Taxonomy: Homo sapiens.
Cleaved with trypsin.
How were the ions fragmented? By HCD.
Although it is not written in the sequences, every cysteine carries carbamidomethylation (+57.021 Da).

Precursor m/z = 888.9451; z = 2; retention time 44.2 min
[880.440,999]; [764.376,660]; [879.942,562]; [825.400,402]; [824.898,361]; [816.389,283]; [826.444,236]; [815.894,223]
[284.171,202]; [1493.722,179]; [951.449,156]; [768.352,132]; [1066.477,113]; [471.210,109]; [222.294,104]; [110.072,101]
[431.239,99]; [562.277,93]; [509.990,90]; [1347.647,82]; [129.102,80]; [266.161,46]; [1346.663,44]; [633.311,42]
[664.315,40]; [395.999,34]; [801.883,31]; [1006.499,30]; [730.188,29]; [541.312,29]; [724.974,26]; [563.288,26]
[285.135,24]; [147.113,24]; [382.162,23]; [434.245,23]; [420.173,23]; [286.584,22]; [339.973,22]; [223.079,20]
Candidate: KLGQNGLDNGFAMFHK (near certain, 99%)
Chemical formula: C79H121N23O22S | Monoisotopic mass: 1775.8777 Da | Precursor mass error: -1.2 ppm | Protein: Peroxisomal acyl-coenzyme A oxidase 3 (ACOX3, O15254) | Residues: 250-265 | Protein's organism: Homo sapiens | Precursor neutral mass: 1775.876 Da | Residues the ladder does not order: G3-N5, G6-L7, N9-F11
Fragment matches:
147.113	y1
284.171	y2
431.239	y3
562.277	y4
633.311	y5
951.449	y8
1066.477	y9
768.352	y14(2+)
824.898	y15(2+)
541.312	b5
826.444	b8
1346.663	b13
1493.722	b14
815.894	b15(2+)
129.102	y1-H2O
266.161	y2-H2O
816.389	y15-NH3(2+)
879.942	p-H2O(2+)
880.440	p-NH3(2+)
285.135	int(FH)
110.072	immonium H
825.400	y15(2+) iso1